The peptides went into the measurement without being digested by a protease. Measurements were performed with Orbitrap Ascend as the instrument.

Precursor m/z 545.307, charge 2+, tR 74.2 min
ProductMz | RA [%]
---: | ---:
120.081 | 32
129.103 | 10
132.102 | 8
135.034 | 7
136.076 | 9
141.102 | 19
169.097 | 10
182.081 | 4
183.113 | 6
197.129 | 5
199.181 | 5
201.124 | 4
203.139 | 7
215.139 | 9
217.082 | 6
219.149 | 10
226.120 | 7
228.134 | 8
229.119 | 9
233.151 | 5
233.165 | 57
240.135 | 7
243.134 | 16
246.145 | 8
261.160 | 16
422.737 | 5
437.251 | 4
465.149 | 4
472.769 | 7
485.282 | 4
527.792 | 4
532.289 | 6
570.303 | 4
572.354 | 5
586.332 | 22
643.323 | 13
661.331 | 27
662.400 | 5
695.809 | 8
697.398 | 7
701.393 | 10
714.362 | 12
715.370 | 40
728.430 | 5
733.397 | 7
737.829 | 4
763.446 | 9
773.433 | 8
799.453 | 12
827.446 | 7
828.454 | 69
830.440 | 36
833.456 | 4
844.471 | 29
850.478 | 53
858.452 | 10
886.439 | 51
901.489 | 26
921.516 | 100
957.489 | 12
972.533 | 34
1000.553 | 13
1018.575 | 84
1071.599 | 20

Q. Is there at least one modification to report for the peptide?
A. No modifications to list.

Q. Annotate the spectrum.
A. y(2) +QV 246.15; y(5) +RLF 662.40; y(6) +T 763.45; y(7) +S 850.48; y(8) +A 921.52; y(9) +P 1018.58; b(2) +AP 169.10; b(3) +A 240.14; b(7) 697.40; b(8) +F 844.47; b(8)²⁺ 422.74; b(9) +Q 972.53; y(2)-H2O 228.13; y(2)-NH3 229.12; y(7)-NH3 833.46; y(9)-H2O 1000.55; b(8)-NH3 827.45; a(2) 141.10; internal LF-CO 233.17; internal LF 261.16; immonium F 120.08

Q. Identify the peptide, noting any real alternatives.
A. APASTRLFQV
Match confidence: 0.99

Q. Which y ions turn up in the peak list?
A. y2, y5, y6, y7, y8 and y9.

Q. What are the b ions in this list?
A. b2, b3, b7, b8 and b9.

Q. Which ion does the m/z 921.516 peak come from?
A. It is y(8) at m/z 921.516: the last 8 residues (ASTRLFQV), charge 1+.